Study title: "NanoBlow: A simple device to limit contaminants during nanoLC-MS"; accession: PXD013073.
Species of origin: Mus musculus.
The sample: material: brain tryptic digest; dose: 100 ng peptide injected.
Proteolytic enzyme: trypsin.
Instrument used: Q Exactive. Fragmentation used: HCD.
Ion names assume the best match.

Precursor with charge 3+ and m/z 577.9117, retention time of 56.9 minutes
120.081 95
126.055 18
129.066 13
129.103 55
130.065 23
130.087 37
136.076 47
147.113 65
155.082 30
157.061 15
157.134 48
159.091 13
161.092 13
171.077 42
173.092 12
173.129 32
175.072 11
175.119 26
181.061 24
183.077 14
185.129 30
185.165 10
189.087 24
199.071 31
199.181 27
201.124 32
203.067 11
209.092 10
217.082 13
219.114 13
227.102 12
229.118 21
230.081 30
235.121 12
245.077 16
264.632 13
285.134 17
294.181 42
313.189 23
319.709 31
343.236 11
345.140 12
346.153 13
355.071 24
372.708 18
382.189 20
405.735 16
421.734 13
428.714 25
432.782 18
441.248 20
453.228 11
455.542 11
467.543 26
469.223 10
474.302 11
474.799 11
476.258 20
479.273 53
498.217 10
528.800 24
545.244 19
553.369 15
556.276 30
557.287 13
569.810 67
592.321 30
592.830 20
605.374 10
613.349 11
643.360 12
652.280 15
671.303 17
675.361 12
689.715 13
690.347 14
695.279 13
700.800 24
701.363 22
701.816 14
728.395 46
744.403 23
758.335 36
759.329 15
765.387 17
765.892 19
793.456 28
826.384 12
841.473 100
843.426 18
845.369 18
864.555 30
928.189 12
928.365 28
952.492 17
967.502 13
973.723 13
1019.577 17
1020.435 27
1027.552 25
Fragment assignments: 147.11 = y1 +K, 294.18 = y2 +F, 441.25 = y3 +F, 556.28 = y4 +D, 671.30 = y5 +D, 758.34 = y6 +S, 845.37 = y7 +S, 652.28 = y11^2, 700.80 = y12^2 +P, 467.54 = y12^3, 217.08 = b2 +ES, 129.10 = y1-H2O, 130.09 = y1-NH3, 199.07 = b2-H2O, 695.28 = b6-H2O, 189.09 = a2, 382.19 = PFH internal, 469.22 = PFHS internal, 120.08 = imm(F)
Matches:
1. ESDPFHSSSSDDFFK 99%
Formula: C76H102N18O29; Monoisotopic mass: 1730.7060 Da; Bond coverage: 10 of 14; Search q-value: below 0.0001; Taxon: Mus musculus; Observed mass: 1730.713 Da; Order taken from the database: E1-S2, F5-S8